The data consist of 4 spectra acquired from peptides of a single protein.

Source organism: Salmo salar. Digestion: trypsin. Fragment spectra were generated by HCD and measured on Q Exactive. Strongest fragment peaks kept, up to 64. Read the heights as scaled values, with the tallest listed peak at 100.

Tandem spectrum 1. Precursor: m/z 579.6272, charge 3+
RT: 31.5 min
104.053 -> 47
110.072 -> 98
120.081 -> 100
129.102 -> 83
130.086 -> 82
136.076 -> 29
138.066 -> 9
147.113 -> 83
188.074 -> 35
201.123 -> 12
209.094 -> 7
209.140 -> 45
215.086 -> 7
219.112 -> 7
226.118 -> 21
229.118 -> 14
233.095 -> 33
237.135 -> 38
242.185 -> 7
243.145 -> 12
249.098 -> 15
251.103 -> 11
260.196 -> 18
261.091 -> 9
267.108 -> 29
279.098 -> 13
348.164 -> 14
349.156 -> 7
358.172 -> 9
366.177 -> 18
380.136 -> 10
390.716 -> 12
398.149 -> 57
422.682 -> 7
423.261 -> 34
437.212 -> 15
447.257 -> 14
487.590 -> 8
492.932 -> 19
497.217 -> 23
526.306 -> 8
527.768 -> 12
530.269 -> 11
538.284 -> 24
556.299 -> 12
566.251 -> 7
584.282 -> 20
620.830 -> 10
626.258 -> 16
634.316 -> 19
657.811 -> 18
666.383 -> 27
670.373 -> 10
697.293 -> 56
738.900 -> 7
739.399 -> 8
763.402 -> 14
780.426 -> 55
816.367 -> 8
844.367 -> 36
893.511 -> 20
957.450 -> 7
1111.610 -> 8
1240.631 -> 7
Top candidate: MEHVEAFINKDYLK (99%)
Peak assignments:
104.053 -> 47 "imm M"
110.072 -> 98 "imm H"
120.081 -> 100 "imm F"
129.102 -> 83 "y1-H2O"
130.086 -> 82 "y1-NH3"
136.076 -> 29 "imm Y"
138.066 -> 9 "?"
147.113 -> 83 "y1"
188.074 -> 35 "?"
201.123 -> 12 "internal VE-CO"
209.094 -> 7 "?"
209.140 -> 45 "internal HV-CO"
215.086 -> 7 "?"
219.112 -> 7 "internal AF"
226.118 -> 21 "?"
229.118 -> 14 "internal VE"
233.095 -> 33 "a2"
237.135 -> 38 "internal HV"
242.185 -> 7 "y2-H2O"
243.145 -> 12 "internal NK"
249.098 -> 15 "internal EH-H2O"
251.103 -> 11 "internal DY-CO"
260.196 -> 18 "y2"
261.091 -> 9 "b2"
267.108 -> 29 "internal EH"
279.098 -> 13 "internal DY"
348.164 -> 14 "internal EHV-H2O"
349.156 -> 7 "b6(2+)"
358.172 -> 9 "internal NKD"
366.177 -> 18 "internal EHV"
380.136 -> 10 "b3-H2O"
390.716 -> 12 "y6(2+)"
398.149 -> 57 "b3"
422.682 -> 7 "b7(2+)"
423.261 -> 34 "y3"
437.212 -> 15 "internal HVEA"
447.257 -> 14 "y7(2+)"
487.590 -> 8 "?"
492.932 -> 19 "y12(3+)"
497.217 -> 23 "b4"
526.306 -> 8 "?"
527.768 -> 12 "?"
530.269 -> 11 "?"
538.284 -> 24 "y4"
556.299 -> 12 "?"
566.251 -> 7 "?"
584.282 -> 20 "?"
620.830 -> 10 "y10(2+)"
626.258 -> 16 "b5"
634.316 -> 19 "?"
657.811 -> 18 "b11(2+)"
666.383 -> 27 "y5"
670.373 -> 10 "y11(2+)"
697.293 -> 56 "b6"
738.900 -> 7 "y12(2+)"
739.399 -> 8 "y12(2+) isotope"
763.402 -> 14 "y6-NH3"
780.426 -> 55 "y6"
816.367 -> 8 "a7"
844.367 -> 36 "b7"
893.511 -> 20 "y7"
957.450 -> 7 "b8"
1111.610 -> 8 "y9"
1240.631 -> 7 "?"

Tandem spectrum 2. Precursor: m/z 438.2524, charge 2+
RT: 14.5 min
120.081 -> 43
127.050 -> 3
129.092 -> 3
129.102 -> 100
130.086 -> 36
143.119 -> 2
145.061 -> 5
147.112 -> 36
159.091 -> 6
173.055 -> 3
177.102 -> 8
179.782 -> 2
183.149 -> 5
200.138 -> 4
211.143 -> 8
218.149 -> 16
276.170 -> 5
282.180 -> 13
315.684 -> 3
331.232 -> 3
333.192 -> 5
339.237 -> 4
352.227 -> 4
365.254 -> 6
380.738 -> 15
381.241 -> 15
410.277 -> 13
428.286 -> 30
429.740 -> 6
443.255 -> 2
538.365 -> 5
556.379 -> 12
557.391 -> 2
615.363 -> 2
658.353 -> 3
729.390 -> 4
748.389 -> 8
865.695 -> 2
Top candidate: DGFKPLAK (99%)
Peak assignments:
120.081 -> 43 "imm F"
127.050 -> 3 "?"
129.092 -> 3 "?"
129.102 -> 100 "y1-H2O"
130.086 -> 36 "y1-NH3"
143.119 -> 2 "?"
145.061 -> 5 "a2"
147.112 -> 36 "y1"
159.091 -> 6 "?"
173.055 -> 3 "b2"
177.102 -> 8 "?"
179.782 -> 2 "?"
183.149 -> 5 "internal PL-CO"
200.138 -> 4 "y2-H2O"
211.143 -> 8 "internal PL"
218.149 -> 16 "y2"
276.170 -> 5 "internal FK"
282.180 -> 13 "internal PLA"
315.684 -> 3 "?"
331.232 -> 3 "y3"
333.192 -> 5 "internal GFK"
339.237 -> 4 "internal KPL"
352.227 -> 4 "y6(2+)"
365.254 -> 6 "?"
380.738 -> 15 "y7(2+)"
381.241 -> 15 "?"
410.277 -> 13 "y4-H2O"
428.286 -> 30 "y4"
429.740 -> 6 "precursor-NH3(2+)"
443.255 -> 2 "?"
538.365 -> 5 "?"
556.379 -> 12 "y5"
557.391 -> 2 "?"
615.363 -> 2 "?"
658.353 -> 3 "b6"
729.390 -> 4 "b7"
748.389 -> 8 "?"
865.695 -> 2 "?"

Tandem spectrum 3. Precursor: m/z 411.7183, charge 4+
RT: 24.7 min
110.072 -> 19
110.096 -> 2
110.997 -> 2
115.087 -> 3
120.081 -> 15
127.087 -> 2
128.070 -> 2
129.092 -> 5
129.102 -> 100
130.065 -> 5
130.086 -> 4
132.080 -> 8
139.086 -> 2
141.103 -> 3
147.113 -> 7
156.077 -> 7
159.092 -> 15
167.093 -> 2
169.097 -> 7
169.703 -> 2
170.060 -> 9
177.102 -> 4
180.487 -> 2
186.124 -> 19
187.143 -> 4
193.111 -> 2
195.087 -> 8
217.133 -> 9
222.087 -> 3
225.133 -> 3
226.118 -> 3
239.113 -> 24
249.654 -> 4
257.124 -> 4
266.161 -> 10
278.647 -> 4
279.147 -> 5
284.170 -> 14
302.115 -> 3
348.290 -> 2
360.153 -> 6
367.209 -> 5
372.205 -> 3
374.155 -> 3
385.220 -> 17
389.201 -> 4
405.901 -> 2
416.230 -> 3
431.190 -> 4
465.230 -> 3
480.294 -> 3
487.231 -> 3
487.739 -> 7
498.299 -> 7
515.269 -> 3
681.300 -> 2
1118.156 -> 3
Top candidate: GKWDKPFDATLTHK (99%)
Peak assignments:
110.072 -> 19 "imm H"
110.096 -> 2 "?"
110.997 -> 2 "?"
115.087 -> 3 "?"
120.081 -> 15 "imm F"
127.087 -> 2 "?"
128.070 -> 2 "?"
129.092 -> 5 "?"
129.102 -> 100 "y1-H2O"
130.065 -> 5 "?"
130.086 -> 4 "y1-NH3"
132.080 -> 8 "?"
139.086 -> 2 "?"
141.103 -> 3 "?"
147.113 -> 7 "y1"
156.077 -> 7 "?"
159.092 -> 15 "imm W"
167.093 -> 2 "?"
169.097 -> 7 "b2-NH3"
169.703 -> 2 "?"
170.060 -> 9 "?"
177.102 -> 4 "?"
180.487 -> 2 "?"
186.124 -> 19 "b2"
187.143 -> 4 "?"
193.111 -> 2 "y3(2+)"
195.087 -> 8 "?"
217.133 -> 9 "?"
222.087 -> 3 "?"
225.133 -> 3 "?"
226.118 -> 3 "?"
239.113 -> 24 "?"
249.654 -> 4 "y4(2+)"
257.124 -> 4 "?"
266.161 -> 10 "y2-H2O"
278.647 -> 4 "?"
279.147 -> 5 "?"
284.170 -> 14 "y2"
302.115 -> 3 "?"
348.290 -> 2 "?"
360.153 -> 6 "internal PFD"
367.209 -> 5 "y3-H2O"
372.205 -> 3 "b3"
374.155 -> 3 "?"
385.220 -> 17 "y3"
389.201 -> 4 "?"
405.901 -> 2 "?"
416.230 -> 3 "?"
431.190 -> 4 "internal PFDA"
465.230 -> 3 "?"
480.294 -> 3 "y4-H2O"
487.231 -> 3 "b4"
487.739 -> 7 "b8(2+)"
498.299 -> 7 "y4"
515.269 -> 3 "y9(2+)"
681.300 -> 2 "?"
1118.156 -> 3 "?"

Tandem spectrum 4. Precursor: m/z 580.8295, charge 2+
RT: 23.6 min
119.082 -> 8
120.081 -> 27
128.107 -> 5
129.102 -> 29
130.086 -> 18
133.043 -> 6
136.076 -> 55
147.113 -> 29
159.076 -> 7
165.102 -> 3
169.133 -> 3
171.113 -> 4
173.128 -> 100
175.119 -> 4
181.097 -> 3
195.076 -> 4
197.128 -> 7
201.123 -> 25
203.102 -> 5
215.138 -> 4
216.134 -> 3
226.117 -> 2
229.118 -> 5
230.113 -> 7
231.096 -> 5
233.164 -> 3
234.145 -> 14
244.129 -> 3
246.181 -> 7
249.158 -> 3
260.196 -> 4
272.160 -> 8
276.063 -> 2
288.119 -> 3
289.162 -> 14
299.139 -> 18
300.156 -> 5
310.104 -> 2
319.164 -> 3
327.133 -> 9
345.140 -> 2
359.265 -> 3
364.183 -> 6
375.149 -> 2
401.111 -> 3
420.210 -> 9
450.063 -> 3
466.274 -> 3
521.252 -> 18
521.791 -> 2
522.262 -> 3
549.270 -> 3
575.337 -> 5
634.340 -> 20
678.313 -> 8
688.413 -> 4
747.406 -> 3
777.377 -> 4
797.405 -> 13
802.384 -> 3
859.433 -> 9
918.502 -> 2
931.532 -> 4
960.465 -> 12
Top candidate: TQDKITDIVK (99%)
Peak assignments:
119.082 -> 8 "?"
120.081 -> 27 "?"
128.107 -> 5 "?"
129.102 -> 29 "y1-H2O"
130.086 -> 18 "y1-NH3"
133.043 -> 6 "?"
136.076 -> 55 "?"
147.113 -> 29 "y1"
159.076 -> 7 "?"
165.102 -> 3 "?"
169.133 -> 3 "?"
171.113 -> 4 "?"
173.128 -> 100 "?"
175.119 -> 4 "?"
181.097 -> 3 "?"
195.076 -> 4 "?"
197.128 -> 7 "?"
201.123 -> 25 "?"
203.102 -> 5 "?"
215.138 -> 4 "?"
216.134 -> 3 "?"
226.117 -> 2 "?"
229.118 -> 5 "?"
230.113 -> 7 "b2"
231.096 -> 5 "?"
233.164 -> 3 "?"
234.145 -> 14 "?"
244.129 -> 3 "?"
246.181 -> 7 "y2"
249.158 -> 3 "?"
260.196 -> 4 "?"
272.160 -> 8 "?"
276.063 -> 2 "?"
288.119 -> 3 "?"
289.162 -> 14 "?"
299.139 -> 18 "?"
300.156 -> 5 "?"
310.104 -> 2 "?"
319.164 -> 3 "?"
327.133 -> 9 "b3-H2O"
345.140 -> 2 "b3"
359.265 -> 3 "y3"
364.183 -> 6 "?"
375.149 -> 2 "?"
401.111 -> 3 "?"
420.210 -> 9 "?"
450.063 -> 3 "?"
466.274 -> 3 "y8(2+)"
521.252 -> 18 "?"
521.791 -> 2 "y9-NH3(2+)"
522.262 -> 3 "?"
549.270 -> 3 "?"
575.337 -> 5 "y5"
634.340 -> 20 "?"
678.313 -> 8 "?"
688.413 -> 4 "y6"
747.406 -> 3 "?"
777.377 -> 4 "?"
797.405 -> 13 "?"
802.384 -> 3 "b7"
859.433 -> 9 "?"
918.502 -> 2 "?"
931.532 -> 4 "y8"
960.465 -> 12 "?"
Probably mixed in: SIYYITGESK/2 at m/z 580.79, with 201.123 is b2; 234.145 is y2; 364.183 is b3; 420.210 is y4; 521.252 is y5; 634.340 is y6; 797.405 is y7; 960.465 is y8

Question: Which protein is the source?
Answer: Alpha-1-antitrypsin homolog (LOC106608112, A0A1S3SAE4).

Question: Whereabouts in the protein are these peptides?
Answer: DGFKPLAK (154-161), TQDKITDIVK (197-206), GKWDKPFDATLTHK (224-237), MEHVEAFINKDYLK (292-305).

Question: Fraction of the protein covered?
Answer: 46 of 426 residues, which is 11%.